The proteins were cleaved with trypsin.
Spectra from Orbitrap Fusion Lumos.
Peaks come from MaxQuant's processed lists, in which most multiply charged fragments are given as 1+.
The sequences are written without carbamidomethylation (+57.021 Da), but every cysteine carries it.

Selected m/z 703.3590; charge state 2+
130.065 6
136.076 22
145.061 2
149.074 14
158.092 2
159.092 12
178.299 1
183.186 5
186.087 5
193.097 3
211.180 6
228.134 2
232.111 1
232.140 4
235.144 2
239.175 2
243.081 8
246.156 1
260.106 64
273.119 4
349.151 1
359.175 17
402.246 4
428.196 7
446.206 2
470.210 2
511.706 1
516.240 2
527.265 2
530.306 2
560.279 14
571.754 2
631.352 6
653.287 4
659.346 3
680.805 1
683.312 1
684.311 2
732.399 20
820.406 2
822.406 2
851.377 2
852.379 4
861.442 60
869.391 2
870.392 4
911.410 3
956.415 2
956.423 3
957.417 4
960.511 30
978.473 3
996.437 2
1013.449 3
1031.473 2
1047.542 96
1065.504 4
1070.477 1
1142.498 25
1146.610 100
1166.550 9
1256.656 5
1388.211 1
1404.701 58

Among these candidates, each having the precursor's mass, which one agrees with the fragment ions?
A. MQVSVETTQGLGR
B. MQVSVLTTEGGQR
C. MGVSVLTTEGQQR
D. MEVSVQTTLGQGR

(A)
Count of matched b and y ions: 12 for A, 7 for B, 0 for C and 4 for D.

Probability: 99%
Assigned peaks: 158.092 y1-NH3; 186.087 internal QG; 228.134 internal QV; 232.111 a2; 232.140 y2; 243.081 b2-NH3; 260.106 b2; 359.175 b3; 402.246 y4; 428.196 b4-H2O; 446.206 b4; 527.265 b5-H2O; 530.306 y5; 631.352 y6; 732.399 y7; 861.442 y8; 960.511 y9; 1047.542 y10; 1146.610 y11; 1256.656 y12-H2O